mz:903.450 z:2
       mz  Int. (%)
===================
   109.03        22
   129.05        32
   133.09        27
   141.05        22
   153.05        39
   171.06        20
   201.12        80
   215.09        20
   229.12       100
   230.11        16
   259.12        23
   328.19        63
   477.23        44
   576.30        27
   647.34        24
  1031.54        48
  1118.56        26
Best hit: DIVMTQSPSSLAVSAGDK (prob. 90%)
Modified residues: none; Matched intensity: 68%; Backbone bonds with an ion: 7 of 17; Protein match: Ig-like domain-containing protein (A0ABK0L243); Residues: 21-38; Observed mass: 1804.885 Da; Cleavage: one end was not made by the enzyme; Residues the ladder does not order: D1-I2, M4-Q6, P8-L11, S14-K18
Peak annotations: 201.12 (a2+); 229.12 (b2+); 230.11 (internal-TQ); 328.19 (b3+); 477.23 (y5+); 576.30 (y6+); 647.34 (y7+); 1031.54 (y11+); 1118.56 (y12+)

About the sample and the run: Sample species: Rattus norvegicus. Sample details: method: nanoLC-MS/MS, data-dependent acquisition, label-free. Enzyme used for proteolysis: trypsin.